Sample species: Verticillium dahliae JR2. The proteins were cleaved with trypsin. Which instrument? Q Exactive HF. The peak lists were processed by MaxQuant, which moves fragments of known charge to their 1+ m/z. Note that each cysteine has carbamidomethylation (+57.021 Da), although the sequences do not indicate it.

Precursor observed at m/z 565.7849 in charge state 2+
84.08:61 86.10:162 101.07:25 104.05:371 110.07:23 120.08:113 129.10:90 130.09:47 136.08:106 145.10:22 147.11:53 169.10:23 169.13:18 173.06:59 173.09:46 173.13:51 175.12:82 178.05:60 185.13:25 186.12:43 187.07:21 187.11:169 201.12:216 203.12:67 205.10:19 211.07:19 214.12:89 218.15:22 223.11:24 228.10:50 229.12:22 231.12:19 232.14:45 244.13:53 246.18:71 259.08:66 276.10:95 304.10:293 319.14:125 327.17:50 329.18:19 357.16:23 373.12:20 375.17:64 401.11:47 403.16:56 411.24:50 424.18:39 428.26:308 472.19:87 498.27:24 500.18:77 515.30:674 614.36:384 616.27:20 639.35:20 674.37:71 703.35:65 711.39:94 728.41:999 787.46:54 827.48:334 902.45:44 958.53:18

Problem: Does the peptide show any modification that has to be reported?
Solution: Reportable modification: yes; deamidation on N1.

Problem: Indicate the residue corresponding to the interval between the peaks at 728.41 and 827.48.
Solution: Delta = 99.07; match: valine (V) (residue mass 99.07).

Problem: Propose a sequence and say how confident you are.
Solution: N[+0.9840]GMVNVSPVGR, secure

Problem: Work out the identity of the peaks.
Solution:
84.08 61 ?
86.10 162 ?
101.07 25 ?
104.05 371 imm M
110.07 23 ?
120.08 113 ?
129.10 90 ?
130.09 47 ?
136.08 106 ?
145.10 22 ?
147.11 53 ?
169.10 23 int VS-H2O
169.13 18 ?
173.06 59 b2
173.09 46 ?
173.13 51 ?
175.12 82 y1
178.05 60 ?
185.13 25 ?
186.12 43 int VN-CO
187.07 21 ?
187.11 169 int VS
201.12 216 ?
203.12 67 int MV-CO
205.10 19 ?
211.07 19 ?
214.12 89 int VN
218.15 22 ?
223.11 24 ?
228.10 50 ?
229.12 22 ?
231.12 19 int MV
232.14 45 y2
244.13 53 ?
246.18 71 ?
259.08 66 ?
276.10 95 a3
304.10 293 b3
319.14 125 ?
327.17 50 ?
329.18 19 ?
357.16 23 ?
373.12 20 ?
375.17 64 a4
401.11 47 ?
403.16 56 b4
411.24 50 y4-NH3
424.18 39 ?
428.26 308 y4
472.19 87 ?
498.27 24 y5-NH3
500.18 77 b5-NH3
515.30 674 y5
614.36 384 y6
616.27 20 b6
639.35 20 ?
674.37 71 ?
703.35 65 ?
711.39 94 y7-NH3
728.41 999 y7
787.46 54 ?
827.48 334 y8
902.45 44 ?
958.53 18 ?